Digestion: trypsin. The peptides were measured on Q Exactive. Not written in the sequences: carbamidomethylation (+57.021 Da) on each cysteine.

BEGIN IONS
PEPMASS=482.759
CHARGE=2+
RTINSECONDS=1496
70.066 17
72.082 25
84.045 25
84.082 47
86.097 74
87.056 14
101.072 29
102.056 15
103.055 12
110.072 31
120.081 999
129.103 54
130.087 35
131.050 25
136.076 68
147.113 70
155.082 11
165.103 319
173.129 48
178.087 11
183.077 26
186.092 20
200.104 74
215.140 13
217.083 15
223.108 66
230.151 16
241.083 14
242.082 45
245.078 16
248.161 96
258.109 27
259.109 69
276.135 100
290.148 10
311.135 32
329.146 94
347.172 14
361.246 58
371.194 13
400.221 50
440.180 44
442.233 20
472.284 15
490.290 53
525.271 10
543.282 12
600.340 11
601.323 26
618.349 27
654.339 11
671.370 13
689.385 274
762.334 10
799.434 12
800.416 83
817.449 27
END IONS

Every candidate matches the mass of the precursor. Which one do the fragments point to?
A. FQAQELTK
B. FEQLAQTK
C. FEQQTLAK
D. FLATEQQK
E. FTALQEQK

A.

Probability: 99%
Explained peaks: y1 (147.113), y2 (248.161), y3 (361.246), y4 (490.290), y5 (618.349), y6 (689.385), y7 (817.449), b2 (276.135), b3 (347.172), y1-H2O (129.103), y1-NH3 (130.087), y2-H2O (230.151), y5-H2O (600.340), y5-NH3 (601.323), y6-H2O (671.370), y7-H2O (799.434), y7-NH3 (800.416), y7-H2O++ (400.221), b2-NH3 (259.109), internal QA (200.104), internal LT (215.140), internal QE (258.109), internal AQE-H2O (311.135), internal AQE (329.146), internal QEL (371.194), internal AQEL (442.233), immonium E-H2O (84.045), immonium K-NH3 (84.082), immonium L/I (86.097), immonium Q (101.072), immonium E (102.056), immonium F (120.081)